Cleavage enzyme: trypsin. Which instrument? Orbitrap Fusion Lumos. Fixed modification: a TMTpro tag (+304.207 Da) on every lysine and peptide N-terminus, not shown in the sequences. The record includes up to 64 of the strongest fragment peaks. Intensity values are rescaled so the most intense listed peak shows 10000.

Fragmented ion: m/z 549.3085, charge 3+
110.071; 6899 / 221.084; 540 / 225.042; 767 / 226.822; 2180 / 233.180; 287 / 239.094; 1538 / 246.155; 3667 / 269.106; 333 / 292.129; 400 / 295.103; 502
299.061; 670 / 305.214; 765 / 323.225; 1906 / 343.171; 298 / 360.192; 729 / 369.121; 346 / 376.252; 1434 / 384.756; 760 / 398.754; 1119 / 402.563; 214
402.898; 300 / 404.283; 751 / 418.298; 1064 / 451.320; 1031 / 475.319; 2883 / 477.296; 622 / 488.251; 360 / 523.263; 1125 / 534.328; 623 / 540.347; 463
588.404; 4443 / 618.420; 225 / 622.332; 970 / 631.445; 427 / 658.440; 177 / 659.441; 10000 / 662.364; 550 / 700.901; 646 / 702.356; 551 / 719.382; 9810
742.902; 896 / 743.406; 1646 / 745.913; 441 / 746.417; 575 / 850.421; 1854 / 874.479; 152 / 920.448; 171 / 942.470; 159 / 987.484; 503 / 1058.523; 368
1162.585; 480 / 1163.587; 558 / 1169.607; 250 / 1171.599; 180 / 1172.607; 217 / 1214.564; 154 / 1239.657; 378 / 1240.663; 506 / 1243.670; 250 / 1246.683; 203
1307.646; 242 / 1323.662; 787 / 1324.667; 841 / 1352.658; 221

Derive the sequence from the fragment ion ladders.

The precursor sits at m/z 549.3085 with charge 3+, so the neutral mass is 1644.904 Da.

y ions, from the C-terminus, starting at water plus a proton (19.018):
y ion 523.263: +504.245 = unidentified residues
y ion 622.332: +99.069 = V
y ion 719.382: +97.050 = P
y ion 850.421: +131.039 = M
y ion 987.484: +137.063 = H
y ion 1058.523: +71.039 = A
y ion 1171.599: +113.076 = L/I
From the last y ion to the intact peptide (MH+): 474.31 = perhaps A + V, or G + L/I, after taking off the terminal +304.21 (order unknown)

From a start of one proton (1.007), the b ions read from the N-terminal end:
b1 376.252: +375.245 = A with the terminal +304.21
b2 475.319: +99.067 = V
b3 588.404: +113.085 = L/I
b4 659.441: +71.037 = A

From these steps alone: AVLAHMPV<gap 504.245>. L = Leu or Ile.

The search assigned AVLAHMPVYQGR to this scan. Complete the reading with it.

Gap 504.245 -> YQGR (504.244)
Peptide mass: 1644.909 Da (calculated).

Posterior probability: 0.99
Annotation:
- y4, 523.263
- y5 +V, 622.332
- y6 +P, 719.382
- y7 +M, 850.421
- y8 +H, 987.484
- y9 +A, 1058.523
- y10 +L, 1171.599
- b1 +A, 376.252
- b2 +V, 475.319
- b3 +L, 588.404
- b4 +A, 659.441
- b5(2+) +H, 398.754
- y3-NH3, 343.171
- y6-NH3, 702.356
- a4, 631.445
- int(HM), 269.106
- int(YQ), 292.129
- int(PVY), 360.192
- int(PVYQ), 488.251
- Imm-H, 110.071
- tag ion, 305.214
- y10+i, 1172.607